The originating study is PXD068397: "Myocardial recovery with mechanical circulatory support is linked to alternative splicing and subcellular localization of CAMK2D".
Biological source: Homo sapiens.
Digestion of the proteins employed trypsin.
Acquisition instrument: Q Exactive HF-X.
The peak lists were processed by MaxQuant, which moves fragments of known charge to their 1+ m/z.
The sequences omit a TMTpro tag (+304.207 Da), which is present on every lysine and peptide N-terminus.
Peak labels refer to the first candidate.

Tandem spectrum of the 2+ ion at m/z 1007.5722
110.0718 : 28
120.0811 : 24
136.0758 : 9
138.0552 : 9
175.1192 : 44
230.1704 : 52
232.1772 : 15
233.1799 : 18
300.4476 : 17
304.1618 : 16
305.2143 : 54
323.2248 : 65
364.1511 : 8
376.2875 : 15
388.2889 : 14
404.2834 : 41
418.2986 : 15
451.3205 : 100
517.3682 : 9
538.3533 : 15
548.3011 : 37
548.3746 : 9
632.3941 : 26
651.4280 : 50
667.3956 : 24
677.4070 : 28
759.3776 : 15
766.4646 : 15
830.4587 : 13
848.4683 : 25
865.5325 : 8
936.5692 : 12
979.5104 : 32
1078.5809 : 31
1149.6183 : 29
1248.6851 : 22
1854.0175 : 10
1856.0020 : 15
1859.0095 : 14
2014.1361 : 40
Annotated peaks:
451.32  y1
305.21  whole tag
404.28  b1
2014.14  precursor
979.51  b6
1078.58  b7
1149.62  b8
632.39  b3
848.47  b5
667.40  y3
1248.69  b9
766.46  y4
376.29  a1
830.46  b5-H2O
936.57  y6
517.37  b2
865.53  y5
Top candidate: VLDSEMVAVVTDK
Posterior probability: 0.99
Monoisotopic mass: 2013.1313 Da
Precursor error: -0.7 ppm
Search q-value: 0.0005
Species: Homo sapiens
Neutral mass: 2013.130 Da
Residues whose order the peaks leave open: S4-E5, T11-D12